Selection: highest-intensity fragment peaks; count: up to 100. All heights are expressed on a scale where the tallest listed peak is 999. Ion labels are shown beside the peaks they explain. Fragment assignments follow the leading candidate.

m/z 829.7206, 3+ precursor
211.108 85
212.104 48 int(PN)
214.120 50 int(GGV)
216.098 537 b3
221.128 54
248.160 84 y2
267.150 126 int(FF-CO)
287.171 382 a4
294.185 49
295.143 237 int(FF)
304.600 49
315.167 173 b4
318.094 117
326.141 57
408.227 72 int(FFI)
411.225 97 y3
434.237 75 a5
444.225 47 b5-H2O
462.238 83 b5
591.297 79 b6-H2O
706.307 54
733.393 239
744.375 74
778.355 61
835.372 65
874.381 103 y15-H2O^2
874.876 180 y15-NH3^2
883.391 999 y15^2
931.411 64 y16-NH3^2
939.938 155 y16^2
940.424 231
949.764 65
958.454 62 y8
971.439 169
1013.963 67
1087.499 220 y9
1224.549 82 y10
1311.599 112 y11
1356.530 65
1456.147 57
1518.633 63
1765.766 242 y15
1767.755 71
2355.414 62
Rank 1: TGGVFFIPNNESHEDVFGEYTK
Probability: 0.99
Modifications: none | Precursor mass error: +0.4 ppm | Intensity explained: 71% | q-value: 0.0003 | Species: Ramazzottius varieornatus | Observed mass: 2486.140 Da

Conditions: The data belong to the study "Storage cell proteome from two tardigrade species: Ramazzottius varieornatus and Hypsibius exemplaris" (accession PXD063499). The study covers Ramazzottius varieornatus and Hypsibius exemplaris. Sample details: material: storage cells; treatment: starved 48 h. Digestion protease: trypsin. Measured on Orbitrap Exploris 480 (HCD).